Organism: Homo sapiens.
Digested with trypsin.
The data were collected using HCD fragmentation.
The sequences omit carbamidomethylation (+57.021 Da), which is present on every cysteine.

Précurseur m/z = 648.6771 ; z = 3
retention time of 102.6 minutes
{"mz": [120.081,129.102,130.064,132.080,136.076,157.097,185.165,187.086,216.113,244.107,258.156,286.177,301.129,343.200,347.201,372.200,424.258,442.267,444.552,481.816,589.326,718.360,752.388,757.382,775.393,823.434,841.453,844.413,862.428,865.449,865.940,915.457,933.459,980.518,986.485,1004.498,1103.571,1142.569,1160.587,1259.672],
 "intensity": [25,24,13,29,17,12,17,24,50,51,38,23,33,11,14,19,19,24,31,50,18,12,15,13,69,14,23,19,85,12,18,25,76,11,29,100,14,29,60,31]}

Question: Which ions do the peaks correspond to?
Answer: 129.102: internal GV-CO, 157.097: internal GV, 216.113: a2, 244.107: b2, 258.156: y2-H2O, 286.177: internal VSV, 301.129: b3, 347.201: y3, 589.326: y5, 757.382: y7-H2O, 775.393: y7, 823.434: b9-H2O, 841.453: b9, 844.413: y8-H2O, 862.428: y8, 915.457: y9-H2O, 933.459: y9, 986.485: y10-H2O, 1004.498: y10, 1103.571: y11, 1142.569: y12-H2O, 1160.587: y12

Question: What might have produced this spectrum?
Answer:
1. GWGVSVVVGVAASGEEIATR, high, 99%